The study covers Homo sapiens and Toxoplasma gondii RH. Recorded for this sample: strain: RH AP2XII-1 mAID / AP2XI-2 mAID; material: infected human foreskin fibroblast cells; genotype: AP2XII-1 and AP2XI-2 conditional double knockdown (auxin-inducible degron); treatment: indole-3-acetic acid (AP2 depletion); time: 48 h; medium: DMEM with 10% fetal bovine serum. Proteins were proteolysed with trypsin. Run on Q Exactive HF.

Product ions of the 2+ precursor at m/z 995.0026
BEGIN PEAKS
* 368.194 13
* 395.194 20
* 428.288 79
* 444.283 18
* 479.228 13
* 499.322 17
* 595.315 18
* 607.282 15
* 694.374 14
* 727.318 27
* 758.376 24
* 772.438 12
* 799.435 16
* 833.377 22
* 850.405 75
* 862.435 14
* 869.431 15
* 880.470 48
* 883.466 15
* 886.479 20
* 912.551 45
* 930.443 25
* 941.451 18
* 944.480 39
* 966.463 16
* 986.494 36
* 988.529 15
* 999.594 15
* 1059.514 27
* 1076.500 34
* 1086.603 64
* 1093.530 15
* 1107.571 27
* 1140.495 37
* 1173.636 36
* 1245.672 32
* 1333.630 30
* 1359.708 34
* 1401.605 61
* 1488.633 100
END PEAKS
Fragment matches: y9 (912.551), y10 +S (999.594), y11 +S (1086.603), y12 +S (1173.636), y14 +DA (1359.708), b6-H2O (727.318), precursor-NH3++ (986.494)
Ranking:
1. QLMEQDASSSPSAQVIGLK	90%
Monoisotopic mass: 1987.9885 Da; Mass error: +1.1 ppm; Cleavages seen: 5 of 18; From protein: Oxysterol-binding protein-related protein 3 (OSBPL3, Q9H4L5); Neutral mass: 1987.991 Da; Residues whose order the peaks leave open: Q1-Q5, D6-A7, P11-K19